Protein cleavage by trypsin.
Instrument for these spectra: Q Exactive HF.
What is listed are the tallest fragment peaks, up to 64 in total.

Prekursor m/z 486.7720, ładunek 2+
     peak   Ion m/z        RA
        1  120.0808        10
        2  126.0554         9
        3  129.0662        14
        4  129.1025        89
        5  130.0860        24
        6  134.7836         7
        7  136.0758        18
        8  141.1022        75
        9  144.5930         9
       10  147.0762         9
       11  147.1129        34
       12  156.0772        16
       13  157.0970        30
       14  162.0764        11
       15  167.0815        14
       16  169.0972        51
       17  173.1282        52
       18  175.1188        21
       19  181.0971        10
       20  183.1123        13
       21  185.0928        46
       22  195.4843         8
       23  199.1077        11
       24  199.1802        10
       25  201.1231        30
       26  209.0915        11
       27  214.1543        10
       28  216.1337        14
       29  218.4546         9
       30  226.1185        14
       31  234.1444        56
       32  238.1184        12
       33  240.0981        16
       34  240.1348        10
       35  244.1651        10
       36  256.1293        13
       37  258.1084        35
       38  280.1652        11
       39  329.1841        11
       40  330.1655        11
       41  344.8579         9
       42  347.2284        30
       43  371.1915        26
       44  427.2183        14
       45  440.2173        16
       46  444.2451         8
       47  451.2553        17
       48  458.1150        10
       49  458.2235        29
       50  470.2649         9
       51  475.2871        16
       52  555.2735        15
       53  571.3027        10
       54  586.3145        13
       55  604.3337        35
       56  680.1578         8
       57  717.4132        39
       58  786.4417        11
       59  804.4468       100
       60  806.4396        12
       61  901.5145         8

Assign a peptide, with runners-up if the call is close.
{"APSIEQISK": "99%"}

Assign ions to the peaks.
[(147.1129, "y1"), (234.1444, "y2"), (347.2284, "y3"), (475.2871, "y4"), (604.3337, "y5"), (717.4132, "y6"), (804.4468, "y7"), (451.2553, "y8^2"), (169.0972, "b2"), (256.1293, "b3"), (129.1025, "y1-18"), (130.0860, "y1-17"), (216.1337, "y2-18"), (586.3145, "y5-18"), (786.4417, "y7-18"), (238.1184, "b3-18"), (141.1022, "a2"), (157.0970, "PS-28 internal"), (167.0815, "PS-18 internal"), (173.1282, "SI-28 internal"), (183.1123, "SI-18 internal"), (185.0928, "PS internal"), (201.1231, "SI internal"), (240.0981, "EQ-18 internal"), (258.1084, "EQ internal"), (329.1841, "QIS internal"), (330.1655, "SIE internal"), (371.1915, "IEQ internal"), (427.2183, "PSIE internal"), (458.2235, "SIEQ internal"), (555.2735, "PSIEQ internal")]